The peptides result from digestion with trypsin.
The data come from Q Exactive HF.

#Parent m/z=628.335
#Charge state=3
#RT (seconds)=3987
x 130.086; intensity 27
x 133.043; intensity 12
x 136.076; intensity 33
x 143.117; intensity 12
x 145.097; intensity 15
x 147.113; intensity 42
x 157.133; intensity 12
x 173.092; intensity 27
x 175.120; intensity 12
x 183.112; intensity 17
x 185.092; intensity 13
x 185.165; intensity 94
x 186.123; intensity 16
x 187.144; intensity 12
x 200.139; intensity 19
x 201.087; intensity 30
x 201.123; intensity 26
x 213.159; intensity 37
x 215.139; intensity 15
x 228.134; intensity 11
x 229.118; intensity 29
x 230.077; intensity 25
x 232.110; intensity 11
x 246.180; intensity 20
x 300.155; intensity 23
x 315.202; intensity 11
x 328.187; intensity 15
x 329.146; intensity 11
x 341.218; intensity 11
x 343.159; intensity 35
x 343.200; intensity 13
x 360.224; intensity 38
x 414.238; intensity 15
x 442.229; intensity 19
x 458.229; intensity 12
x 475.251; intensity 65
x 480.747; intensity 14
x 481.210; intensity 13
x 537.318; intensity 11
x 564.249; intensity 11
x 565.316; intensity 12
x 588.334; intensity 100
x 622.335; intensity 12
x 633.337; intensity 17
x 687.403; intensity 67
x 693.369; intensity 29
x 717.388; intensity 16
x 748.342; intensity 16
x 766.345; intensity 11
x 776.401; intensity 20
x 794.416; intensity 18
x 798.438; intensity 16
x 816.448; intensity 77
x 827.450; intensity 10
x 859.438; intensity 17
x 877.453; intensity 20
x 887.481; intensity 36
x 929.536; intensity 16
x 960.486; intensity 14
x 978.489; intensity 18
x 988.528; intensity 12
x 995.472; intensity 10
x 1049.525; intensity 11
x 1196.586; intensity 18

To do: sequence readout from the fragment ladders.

A precursor at m/z 628.335 with charge 3+ means a neutral mass of 1881.983 Da.

y series, reading in from the C-terminus, initial value water plus a proton (19.018):
y1 147.113: +128.095 = K
y2 246.180: +99.067 = V
y3 360.224: +114.044 = N
y4 475.251: +115.027 = D
y5 588.334: +113.083 = L/I
y6 687.403: +99.069 = V
y7 816.448: +129.045 = E
y8 887.481: +71.033 = A
y9 988.528: +101.047 = T
From: last y ion; to: whole peptide (MH+); difference: 894.46 = an unassigned stretch

b series from the N-terminal end, starting value H+ (1.007):
b2 213.159: +212.152 = a mass that would fit L/I + V
b(n) 622.335: +409.176 = an unassigned stretch
b(n) 693.369: +71.034 = A
b(n) 794.416: +101.047 = T
b(n) 1196.586: +402.170 = an unassigned stretch

Joining the ladders at b 794.416 and y 988.528: 101.05 = T

Sequence with mass gaps: [212.152][409.176]ATTTAEVLDNVK. I and L are not distinguished.

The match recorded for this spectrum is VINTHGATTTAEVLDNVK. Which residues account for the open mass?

Gap 212.152 -> VI (212.152)
Gap 409.176 -> NTHG (409.171)
Peptide mass: 1881.980 Da (calculated).

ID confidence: 99%
Annotated peaks: 147.113 (y1), 246.180 (y2), 360.224 (y3), 475.251 (y4), 588.334 (y5), 687.403 (y6), 816.448 (y7), 887.481 (y8), 988.528 (y9), 213.159 (b2), 622.335 (b6), 693.369 (b7), 794.416 (b8), 1196.586 (b12), 130.086 (y1-17), 343.200 (y3-17), 458.229 (y4-17), 798.438 (y7-18), 776.401 (b8-18), 877.453 (b9-18), 978.489 (b10-18), 185.165 (a2), 145.097 (int(AT-28)), 173.092 (int(AT)), 200.139 (int(IN-28)), 201.087 (int(AE)), 201.123 (int(EV-28)), 228.134 (int(IN)), 229.118 (int(EV)), 230.077 (int(DN)), 300.155 (int(AEV)), 328.187 (int(VLD)), 329.146 (int(DNV)), 343.159 (int(LDN)), 442.229 (int(VLDN))